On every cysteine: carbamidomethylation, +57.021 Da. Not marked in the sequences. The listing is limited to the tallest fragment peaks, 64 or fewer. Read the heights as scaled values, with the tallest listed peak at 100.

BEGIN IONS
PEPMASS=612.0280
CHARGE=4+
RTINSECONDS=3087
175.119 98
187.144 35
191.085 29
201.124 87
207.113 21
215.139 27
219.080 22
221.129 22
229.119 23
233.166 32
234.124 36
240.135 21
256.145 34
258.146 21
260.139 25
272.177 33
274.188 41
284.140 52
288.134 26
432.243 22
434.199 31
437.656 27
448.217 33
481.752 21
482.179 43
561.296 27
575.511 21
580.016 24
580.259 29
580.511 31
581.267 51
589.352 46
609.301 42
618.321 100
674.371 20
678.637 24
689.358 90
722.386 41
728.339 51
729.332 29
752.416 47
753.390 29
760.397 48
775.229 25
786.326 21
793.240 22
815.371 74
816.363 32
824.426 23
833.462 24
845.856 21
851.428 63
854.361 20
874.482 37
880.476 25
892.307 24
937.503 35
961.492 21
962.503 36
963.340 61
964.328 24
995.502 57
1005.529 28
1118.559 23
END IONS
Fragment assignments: y1 +R 175.119 | y4 +GSD 434.199 | y5 +F 581.267 | y6 +F 728.339 | y7 +S 815.371 | y15 2+ 854.361 | y18 3+ +INV 678.637 | y20 4+ +PW 580.016
Best candidate: GAPWINVHTEDGSEHSFFGSDR
Match probability: 90%
PTMs: none
Formula: C107H149N31O36
Monoisotopic mass: 2444.0782 Da
Error: +1.9 ppm
Share of listed intensity explained: 16%
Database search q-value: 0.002
Precursor neutral mass: 2444.083 Da
Specificity: one end was not made by the enzyme
Stretches of unproven order: G1-A2, P3-W4, I5-V7, H8-H15, G19-D21

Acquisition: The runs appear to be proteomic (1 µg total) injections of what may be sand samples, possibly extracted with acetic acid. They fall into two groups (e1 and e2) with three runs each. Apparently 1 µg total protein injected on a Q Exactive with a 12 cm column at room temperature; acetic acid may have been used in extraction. The proteins underwent trypsin digestion. Fragmentation was done with HCD.